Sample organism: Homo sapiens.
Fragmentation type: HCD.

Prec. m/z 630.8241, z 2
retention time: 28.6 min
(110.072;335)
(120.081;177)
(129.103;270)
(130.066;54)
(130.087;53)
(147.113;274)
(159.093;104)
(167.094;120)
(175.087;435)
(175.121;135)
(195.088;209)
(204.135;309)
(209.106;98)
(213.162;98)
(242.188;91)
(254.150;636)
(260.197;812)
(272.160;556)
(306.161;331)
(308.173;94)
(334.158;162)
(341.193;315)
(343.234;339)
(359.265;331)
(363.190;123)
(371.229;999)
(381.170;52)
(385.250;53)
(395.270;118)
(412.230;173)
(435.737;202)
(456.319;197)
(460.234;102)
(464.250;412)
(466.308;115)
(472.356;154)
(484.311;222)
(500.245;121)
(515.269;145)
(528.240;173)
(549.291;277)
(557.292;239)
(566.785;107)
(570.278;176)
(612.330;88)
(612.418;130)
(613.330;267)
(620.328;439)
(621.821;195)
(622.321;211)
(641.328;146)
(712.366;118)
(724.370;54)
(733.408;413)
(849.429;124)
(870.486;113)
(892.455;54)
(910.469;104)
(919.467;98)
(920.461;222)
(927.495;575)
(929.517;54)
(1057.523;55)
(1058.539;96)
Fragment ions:
147.113 y1
204.135 y2
341.193 y3
412.230 y4
549.291 y5
620.328 y6
733.408 y7
870.486 y8
435.737 y8²⁺
927.495 y9
464.250 y9²⁺
557.292 y10²⁺
334.158 b2
528.240 b4
641.328 b5
712.366 b6
849.429 b7
920.461 b8
1057.523 b9
129.103 y1-H2O
130.087 y1-NH3
910.469 y9-NH3
306.161 a2
500.245 a4
613.330 a5
621.821 prec-H2O²⁺
622.321 prec-NH3²⁺
167.094 int. GH-CO
195.088 int. GH
209.106 int. AH
308.173 int. GHL
381.170 int. WGH
110.072 immonium H
120.081 immonium F
159.093 immonium W
Putative IDs:
  FWGHLAHAHGK (high)
Error: +1.9 ppm
Matched intensity: 53%
Protein: Carbohydrate sulfotransferase 15 (CHST15, Q7LFX5)
Residues: 236-246
Observed mass: 1259.634 Da